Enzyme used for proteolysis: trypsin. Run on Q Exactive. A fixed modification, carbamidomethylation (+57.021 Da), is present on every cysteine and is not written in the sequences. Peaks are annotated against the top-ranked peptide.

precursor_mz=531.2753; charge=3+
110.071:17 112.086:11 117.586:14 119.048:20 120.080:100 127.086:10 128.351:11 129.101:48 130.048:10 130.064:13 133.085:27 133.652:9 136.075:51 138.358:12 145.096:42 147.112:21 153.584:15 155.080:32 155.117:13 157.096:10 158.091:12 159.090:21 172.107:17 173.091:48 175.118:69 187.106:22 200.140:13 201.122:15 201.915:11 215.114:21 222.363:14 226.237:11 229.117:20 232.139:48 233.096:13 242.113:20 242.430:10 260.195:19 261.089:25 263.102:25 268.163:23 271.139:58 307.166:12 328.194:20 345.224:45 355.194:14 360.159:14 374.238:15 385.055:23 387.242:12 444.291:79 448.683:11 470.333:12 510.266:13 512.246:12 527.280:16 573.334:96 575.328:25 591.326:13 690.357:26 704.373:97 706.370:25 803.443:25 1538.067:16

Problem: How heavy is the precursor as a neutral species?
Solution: Result 1590.804 Da; calc: (m/z − 1.00728) × 3.

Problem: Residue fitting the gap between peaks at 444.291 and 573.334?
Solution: Between the peaks lies a gap of 129.043, matching glutamate (E), for which the residue mass is 129.043.

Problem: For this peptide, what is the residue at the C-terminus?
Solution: Arginine (R).

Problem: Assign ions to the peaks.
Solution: 175.118 (y1) | 232.139 (y2) | 345.224 (y3) | 444.291 (y4) | 573.334 (y5) | 704.373 (y6) | 803.443 (y7) | 173.091 (b2) | 527.280 (b6) | 158.091 (y1-NH3) | 215.114 (y2-NH3) | 328.194 (y3-NH3) | 155.080 (b2-H2O) | 242.113 (b3-H2O) | 145.096 (a2) | 201.122 (int(EV-CO)) | 229.117 (int(EV)) | 233.096 (int(ME-CO)) | 261.089 (int(ME)) | 263.102 (int(FD)) | 268.163 (int(PGL)) | 355.194 (int(SPGL)) | 360.159 (int(VME)) | 112.086 (imm R-NH3) | 120.080 (imm F)

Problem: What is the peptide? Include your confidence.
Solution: TASPGLFDVMEVLGR
Probability correct: 0.99

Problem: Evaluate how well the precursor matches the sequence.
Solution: m/z calculated: 531.2765. Resulting error: -2.2 ppm.

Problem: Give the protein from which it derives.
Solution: Glutamate--tRNA ligase (gltX, A0A0K2GIC9), residues 440 to 454.

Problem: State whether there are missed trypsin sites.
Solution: The peptide contains none.